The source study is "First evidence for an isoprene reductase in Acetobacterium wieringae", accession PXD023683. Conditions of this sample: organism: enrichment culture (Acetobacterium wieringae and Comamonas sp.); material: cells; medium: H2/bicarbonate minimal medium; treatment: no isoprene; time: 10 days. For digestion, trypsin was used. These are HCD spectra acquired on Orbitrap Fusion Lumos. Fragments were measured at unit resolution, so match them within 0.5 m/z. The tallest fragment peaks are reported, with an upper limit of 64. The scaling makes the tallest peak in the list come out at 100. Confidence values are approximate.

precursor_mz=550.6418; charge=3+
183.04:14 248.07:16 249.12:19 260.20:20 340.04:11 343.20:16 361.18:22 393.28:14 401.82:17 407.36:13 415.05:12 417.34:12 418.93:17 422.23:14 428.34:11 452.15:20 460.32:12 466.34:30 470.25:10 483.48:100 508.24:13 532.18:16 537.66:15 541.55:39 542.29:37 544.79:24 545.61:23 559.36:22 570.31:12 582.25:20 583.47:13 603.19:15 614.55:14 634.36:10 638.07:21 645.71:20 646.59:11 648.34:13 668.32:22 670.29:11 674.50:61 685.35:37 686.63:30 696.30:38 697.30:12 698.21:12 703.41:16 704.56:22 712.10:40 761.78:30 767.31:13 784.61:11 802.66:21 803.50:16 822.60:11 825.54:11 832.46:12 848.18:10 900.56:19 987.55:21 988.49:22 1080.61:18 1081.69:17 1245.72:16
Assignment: KVENVDYKDVVTLK 99%
Molecular formula: C74H124N18O24 | Theoretical neutral mass: 1648.9036 Da | Error: -0.0 ppm | Observed mass: 1648.904 Da | Order taken from the database: E3-V5, L13-K14
Annotated peaks:
260.20	y2
343.20	y3-H2O or b6++
361.18	y3
401.82	y7++
460.32	y4
483.48	y8++
508.24	y13+++
542.29	a5 or y5-NH3
544.79	precursor-H2O+++
559.36	y5
570.31	b5
668.32	b6-NH3
674.50	y6
685.35	b6
696.30	b12++
712.10	y12++
761.78	y13++
1080.61	y9